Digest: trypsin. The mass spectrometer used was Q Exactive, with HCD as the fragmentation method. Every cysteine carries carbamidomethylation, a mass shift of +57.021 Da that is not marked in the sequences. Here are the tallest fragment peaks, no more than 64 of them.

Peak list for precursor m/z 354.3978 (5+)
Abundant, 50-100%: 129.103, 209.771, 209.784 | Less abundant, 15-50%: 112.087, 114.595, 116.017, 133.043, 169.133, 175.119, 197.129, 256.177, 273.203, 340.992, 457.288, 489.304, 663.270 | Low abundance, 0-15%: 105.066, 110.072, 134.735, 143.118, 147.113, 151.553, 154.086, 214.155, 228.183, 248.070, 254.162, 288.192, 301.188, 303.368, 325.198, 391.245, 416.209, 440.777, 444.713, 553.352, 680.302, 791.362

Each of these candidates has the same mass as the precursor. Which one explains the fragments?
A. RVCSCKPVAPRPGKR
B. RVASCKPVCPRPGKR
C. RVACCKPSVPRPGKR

RVCSCKPVAPRPGKR, candidate A. The matched b and y ions number 11 for A, 3 for B and 3 for C.

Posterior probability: 0.99
Peak labels: imm. R-17 112.09; imm. C(cam) 133.04; y1 175.12; a2 228.18; b2 256.18; internal-APR 325.20; y7^2 391.25; b3 416.21; y8^2 440.78; b7^2 444.71; y4 457.29; y9^2 489.30; y10^2 553.35; b5 663.27; b6 791.36